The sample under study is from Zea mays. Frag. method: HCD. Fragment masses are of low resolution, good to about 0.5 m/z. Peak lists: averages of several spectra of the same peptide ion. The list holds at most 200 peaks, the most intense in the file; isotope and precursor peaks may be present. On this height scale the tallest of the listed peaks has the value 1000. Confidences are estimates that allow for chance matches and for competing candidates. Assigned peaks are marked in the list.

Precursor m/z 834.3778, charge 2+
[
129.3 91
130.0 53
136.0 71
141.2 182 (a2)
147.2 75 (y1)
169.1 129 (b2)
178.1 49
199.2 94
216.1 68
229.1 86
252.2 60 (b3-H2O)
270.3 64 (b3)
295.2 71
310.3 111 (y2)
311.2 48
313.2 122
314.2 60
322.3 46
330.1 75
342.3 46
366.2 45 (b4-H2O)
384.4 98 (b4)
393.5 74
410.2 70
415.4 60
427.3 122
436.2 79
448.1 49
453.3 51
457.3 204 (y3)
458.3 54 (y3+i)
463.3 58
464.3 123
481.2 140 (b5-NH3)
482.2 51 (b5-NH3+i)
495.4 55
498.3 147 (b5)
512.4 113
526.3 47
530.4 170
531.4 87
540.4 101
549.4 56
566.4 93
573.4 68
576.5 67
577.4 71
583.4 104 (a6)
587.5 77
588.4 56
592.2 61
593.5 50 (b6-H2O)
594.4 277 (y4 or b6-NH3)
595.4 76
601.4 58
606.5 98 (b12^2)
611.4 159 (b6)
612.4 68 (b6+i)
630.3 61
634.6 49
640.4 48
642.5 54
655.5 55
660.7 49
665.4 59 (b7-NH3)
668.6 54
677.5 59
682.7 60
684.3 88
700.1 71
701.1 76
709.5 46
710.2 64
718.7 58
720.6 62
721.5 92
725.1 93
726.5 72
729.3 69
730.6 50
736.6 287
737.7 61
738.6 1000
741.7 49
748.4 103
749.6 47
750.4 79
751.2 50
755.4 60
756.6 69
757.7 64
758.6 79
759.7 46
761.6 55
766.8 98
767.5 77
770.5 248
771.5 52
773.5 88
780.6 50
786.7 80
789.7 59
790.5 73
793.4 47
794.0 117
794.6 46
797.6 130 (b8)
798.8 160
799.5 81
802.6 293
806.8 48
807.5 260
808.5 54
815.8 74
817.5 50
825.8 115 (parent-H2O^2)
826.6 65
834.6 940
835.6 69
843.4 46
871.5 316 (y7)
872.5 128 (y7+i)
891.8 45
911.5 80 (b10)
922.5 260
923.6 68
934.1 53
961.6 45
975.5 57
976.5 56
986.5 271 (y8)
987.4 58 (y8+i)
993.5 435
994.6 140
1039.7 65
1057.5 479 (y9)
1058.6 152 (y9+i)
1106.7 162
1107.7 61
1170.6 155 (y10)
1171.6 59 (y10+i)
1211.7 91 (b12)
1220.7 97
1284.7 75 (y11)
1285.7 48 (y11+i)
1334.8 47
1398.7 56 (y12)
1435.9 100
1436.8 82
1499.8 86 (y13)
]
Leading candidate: APTNNLADGGYHM(ox)YK
Conf.: 0.99
Elemental formula: C72H106N20O24S; Theoretical neutral mass: 1666.7410 Da; Explained intensity: 28%; Cleavages seen: 11 of 14; Order not fixed by the main ion series: A1-P2, Y11-H12